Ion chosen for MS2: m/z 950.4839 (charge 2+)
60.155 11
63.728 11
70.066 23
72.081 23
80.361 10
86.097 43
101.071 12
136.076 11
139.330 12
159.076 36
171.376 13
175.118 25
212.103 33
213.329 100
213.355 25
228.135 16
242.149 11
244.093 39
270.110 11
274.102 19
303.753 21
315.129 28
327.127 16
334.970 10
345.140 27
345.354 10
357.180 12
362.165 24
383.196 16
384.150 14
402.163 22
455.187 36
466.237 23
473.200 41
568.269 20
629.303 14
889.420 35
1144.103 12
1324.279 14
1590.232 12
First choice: ASADQINVVLPYYGYAR
Probability correct: 0.90
Mods: none; Mass error: +0.3 ppm; Matched intensity: 63%; Bond coverage: 7 of 16; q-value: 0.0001; Taxon: Fructobacillus tropaeoli; Residues the ladder does not order: A1-S2, A3-D4, I6-L10, P11-Y12, G14-A16
Fragment annotation: y1+ 175.118, y4+ 466.237, y5+ 629.303, y7+ 889.420, b2+ 159.076, b4+ 345.140, b5+ 473.200, b3-H2O+ 212.103, b4-H2O+ 327.127, b5-H2O+ 455.187, b6-H2O+ 568.269, int(IN) 228.135, int(QI) 242.149, int(DQ) 244.093, int(SAD) 274.102, int(ADQ) 315.129, int(DQI) 357.180, int(SADQ) 402.163, imm P 70.066, imm V 72.081, imm L/I 86.097, imm Q 101.071, imm Y 136.076

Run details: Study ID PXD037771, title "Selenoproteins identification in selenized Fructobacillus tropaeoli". Source organism: Fructobacillus tropaeoli. Conditions of this sample: strain: CRL 2034; material: cell-free extract; medium: MRSf; time: 24 h growth; extract: size-exclusion chromatography selenium peak fraction, trypsin digest. The protease used was trypsin. The mass spectrometer used was Q Exactive HF, with HCD as the fragmentation method.